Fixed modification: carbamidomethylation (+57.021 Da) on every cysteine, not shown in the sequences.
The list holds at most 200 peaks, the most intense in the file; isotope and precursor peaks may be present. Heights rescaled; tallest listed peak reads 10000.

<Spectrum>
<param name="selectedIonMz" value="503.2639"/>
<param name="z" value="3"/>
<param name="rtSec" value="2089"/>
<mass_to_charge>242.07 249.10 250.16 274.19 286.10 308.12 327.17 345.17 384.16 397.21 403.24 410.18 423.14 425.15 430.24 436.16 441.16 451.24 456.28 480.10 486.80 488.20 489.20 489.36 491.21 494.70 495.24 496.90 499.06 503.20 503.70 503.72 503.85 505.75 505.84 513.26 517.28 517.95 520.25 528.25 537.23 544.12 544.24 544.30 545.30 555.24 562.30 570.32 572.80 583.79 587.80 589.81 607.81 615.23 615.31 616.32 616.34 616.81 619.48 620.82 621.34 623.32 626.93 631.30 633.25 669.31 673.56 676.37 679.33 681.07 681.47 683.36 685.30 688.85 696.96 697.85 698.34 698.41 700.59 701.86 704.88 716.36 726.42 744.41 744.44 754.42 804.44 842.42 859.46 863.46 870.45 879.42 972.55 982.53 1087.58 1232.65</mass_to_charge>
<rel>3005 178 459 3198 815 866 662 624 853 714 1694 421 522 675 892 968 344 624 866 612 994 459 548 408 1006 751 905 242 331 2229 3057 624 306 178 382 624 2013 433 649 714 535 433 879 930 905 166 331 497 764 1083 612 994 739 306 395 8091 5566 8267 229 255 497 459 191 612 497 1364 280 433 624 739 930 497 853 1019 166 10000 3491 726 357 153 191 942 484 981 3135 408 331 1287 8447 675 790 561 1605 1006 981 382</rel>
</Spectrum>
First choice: IYGSDIDKVNEVR (0.99)
Modified residues: none | Molecular formula: C65H106N18O23 | Precursor mass error: +1.4 ppm
Fragment assignments: 274.19 = y(2), 308.12 = YGS internal, 403.24 = y(3), 430.24 = y(7)++, 456.28 = IDKV internal, 517.28 = y(4), 544.30 = y(9)++, 587.80 = y(10)++, 607.81 = y(11)-NH3++, 616.32 = y(11)++, 616.34 = y(5), 616.81 = y(11)++ isotope, 631.30 = b(6)-H2O, 688.85 = y(12)-H2O++, 697.85 = y(12)++, 698.34 = y(12)++ isotope, 726.42 = y(6)-H2O, 744.44 = y(6), 842.42 = y(7)-NH3, 859.46 = y(7), 972.55 = y(8), 1087.58 = y(9)

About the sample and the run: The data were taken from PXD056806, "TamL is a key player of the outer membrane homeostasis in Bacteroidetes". Taxon: Flavobacterium johnsoniae. Protein digestion was performed with trypsin. Instrument | timsTOF Pro.